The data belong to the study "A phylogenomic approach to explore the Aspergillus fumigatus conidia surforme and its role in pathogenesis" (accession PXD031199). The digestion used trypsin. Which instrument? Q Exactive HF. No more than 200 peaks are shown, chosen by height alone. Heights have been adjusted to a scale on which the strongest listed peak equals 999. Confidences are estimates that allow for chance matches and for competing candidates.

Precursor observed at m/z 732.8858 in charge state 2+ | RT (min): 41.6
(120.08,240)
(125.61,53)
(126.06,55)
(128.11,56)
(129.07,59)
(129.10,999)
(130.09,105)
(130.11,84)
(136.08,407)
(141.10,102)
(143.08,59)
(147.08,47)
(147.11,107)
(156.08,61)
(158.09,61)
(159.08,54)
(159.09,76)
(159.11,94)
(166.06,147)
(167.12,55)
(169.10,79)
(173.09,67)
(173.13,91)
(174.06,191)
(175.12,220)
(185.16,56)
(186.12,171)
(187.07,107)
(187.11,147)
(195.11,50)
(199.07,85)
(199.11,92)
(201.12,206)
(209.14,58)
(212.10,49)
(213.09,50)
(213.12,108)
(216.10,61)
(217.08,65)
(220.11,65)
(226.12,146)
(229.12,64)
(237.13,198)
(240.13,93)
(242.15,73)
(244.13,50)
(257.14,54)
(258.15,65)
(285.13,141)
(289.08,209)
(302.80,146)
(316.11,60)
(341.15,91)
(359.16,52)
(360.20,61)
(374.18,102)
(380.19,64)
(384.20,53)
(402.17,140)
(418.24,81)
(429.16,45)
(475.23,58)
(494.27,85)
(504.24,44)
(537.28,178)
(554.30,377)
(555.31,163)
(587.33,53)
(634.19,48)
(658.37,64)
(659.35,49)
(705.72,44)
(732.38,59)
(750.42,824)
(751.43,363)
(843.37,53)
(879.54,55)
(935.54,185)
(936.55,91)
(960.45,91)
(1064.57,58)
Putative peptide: (ac)-MDLQGKPVPPGQR
Conf.: near certain, 99%
Modifications: acetylation on the N-terminus; Molecular formula: C63H105N19O19S; Monoisotopic mass: 1463.7555 Da; Precursor mass error: +1.1 ppm; Explained intensity: 32%; Cleavages seen: 8 of 12; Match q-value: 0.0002; Order not shown by the fragments: G5-K6, P7-V8, G11-Q12
Fragment ions:
y1-NH3: 158.09
b1: 174.06
y1: 175.12
b2: 289.08
y3: 360.20
a3: 374.18
PPGQ internal: 380.19
b3: 402.17
y5-NH3: 537.28
y5: 554.30
y5 13C: 555.31
y7: 750.42
y7 13C: 751.43
y9: 935.54